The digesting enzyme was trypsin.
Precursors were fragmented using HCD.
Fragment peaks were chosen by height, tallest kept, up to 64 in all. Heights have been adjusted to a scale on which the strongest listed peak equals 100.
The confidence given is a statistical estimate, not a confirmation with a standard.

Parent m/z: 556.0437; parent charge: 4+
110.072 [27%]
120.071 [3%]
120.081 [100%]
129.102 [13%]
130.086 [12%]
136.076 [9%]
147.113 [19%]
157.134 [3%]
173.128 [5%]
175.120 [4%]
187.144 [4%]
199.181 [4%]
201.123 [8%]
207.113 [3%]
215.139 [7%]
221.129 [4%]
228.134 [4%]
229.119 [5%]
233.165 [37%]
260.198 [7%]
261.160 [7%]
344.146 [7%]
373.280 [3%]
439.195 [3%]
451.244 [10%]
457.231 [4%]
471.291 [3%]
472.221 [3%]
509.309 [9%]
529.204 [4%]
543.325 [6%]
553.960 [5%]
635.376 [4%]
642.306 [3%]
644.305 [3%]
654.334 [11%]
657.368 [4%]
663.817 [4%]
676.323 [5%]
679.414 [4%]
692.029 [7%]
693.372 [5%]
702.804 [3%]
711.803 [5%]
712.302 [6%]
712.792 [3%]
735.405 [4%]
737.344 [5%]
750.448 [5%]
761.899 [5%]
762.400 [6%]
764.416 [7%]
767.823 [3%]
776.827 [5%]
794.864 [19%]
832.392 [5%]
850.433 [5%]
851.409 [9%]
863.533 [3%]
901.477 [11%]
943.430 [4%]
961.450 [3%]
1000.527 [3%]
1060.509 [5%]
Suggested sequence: FLDSVHHAGGSIVHEFDIIK - near certain
PTMs: none
Elemental formula: C102H153N27O29
Explained intensity: 64%
Bond coverage: 12 of 19
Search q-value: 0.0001
Observed mass: 2220.146 Da
Matched peaks: 120.081 immonium F; 233.165 a2+; 110.072 immonium H; 147.113 y1+; 129.102 y1-H2O+; 130.086 y1-NH3+; 654.334 y18+++; 901.477 y7+; 451.244 y7++; 201.123 int(SI); 764.416 y6+; 692.029 y19+++; 261.160 b2+; 260.198 y2+; 762.400 y14++ 13C; 229.119 int(LD); 693.372 y13++; 553.960 y15+++; 761.899 y14++; 173.128 int(SI-CO); 529.204 int(HEFD); 635.376 y5+; 187.144 y3++; 439.195 int(DSVH); 1000.527 y8+; 373.280 y3+